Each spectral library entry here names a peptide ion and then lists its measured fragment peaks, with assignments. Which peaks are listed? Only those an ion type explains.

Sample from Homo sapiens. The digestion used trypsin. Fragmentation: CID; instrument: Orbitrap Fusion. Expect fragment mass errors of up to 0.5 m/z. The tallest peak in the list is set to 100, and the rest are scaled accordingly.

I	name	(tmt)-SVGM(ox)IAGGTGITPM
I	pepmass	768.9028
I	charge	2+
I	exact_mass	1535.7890
> 247.17=30 "y2"
> 348.24=24 "y3"
> 705.26=11 "a5"
> 733.36=29 "b5 or y8"
> 759.99=25 "prec-18^2+"
> 804.33=26 "y9 or b6"
> 861.31=9 "b7"
> 1019.30=13 "b9"
> 1189.41=50 "b11"
> 1190.57=14 "b11 isotope"
> 1272.47=9 "b12-18"
> 1290.53=100 "b12"
> 1291.67=33 "b12 isotope"
$$$$
Estimated confidence: 99%